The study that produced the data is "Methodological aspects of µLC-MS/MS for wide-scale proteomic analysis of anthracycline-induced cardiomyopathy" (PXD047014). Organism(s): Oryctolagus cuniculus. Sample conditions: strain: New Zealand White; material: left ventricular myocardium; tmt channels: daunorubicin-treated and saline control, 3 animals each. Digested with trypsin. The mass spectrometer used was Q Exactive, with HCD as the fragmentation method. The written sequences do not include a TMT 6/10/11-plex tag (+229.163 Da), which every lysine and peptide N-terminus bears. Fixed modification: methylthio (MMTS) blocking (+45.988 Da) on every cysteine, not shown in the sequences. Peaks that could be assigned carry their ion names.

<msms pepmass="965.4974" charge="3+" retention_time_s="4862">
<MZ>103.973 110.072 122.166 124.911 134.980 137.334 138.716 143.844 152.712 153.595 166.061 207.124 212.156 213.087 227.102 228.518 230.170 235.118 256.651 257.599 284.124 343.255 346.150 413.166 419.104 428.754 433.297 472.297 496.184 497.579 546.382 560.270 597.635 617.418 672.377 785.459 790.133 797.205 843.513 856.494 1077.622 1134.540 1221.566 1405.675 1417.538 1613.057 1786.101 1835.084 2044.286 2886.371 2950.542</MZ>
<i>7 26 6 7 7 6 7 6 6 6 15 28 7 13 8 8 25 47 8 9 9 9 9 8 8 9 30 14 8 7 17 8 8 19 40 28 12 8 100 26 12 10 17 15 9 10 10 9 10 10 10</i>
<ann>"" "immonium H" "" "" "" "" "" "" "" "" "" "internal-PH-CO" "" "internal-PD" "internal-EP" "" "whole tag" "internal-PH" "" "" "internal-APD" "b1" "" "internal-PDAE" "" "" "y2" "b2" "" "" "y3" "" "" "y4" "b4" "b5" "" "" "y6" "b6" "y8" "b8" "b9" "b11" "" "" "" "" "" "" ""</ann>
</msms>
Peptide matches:
#1 LEAEIACESLAPDAEPHPEAIGK (prob. 99%)
Formula: C120[13C]8H206N28[15N]2O41S2
Mass error: +3.3 ppm
Explained intensity: 67%
Cleavages seen: 13 of 22
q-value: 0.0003
Organism: Oryctolagus cuniculus
Observed mass: 2893.470 Da
Residues the ladder does not order: A3-E4, C7-E8, L10-A11, P12-E15, P16-H17, P18-E19, G22-K23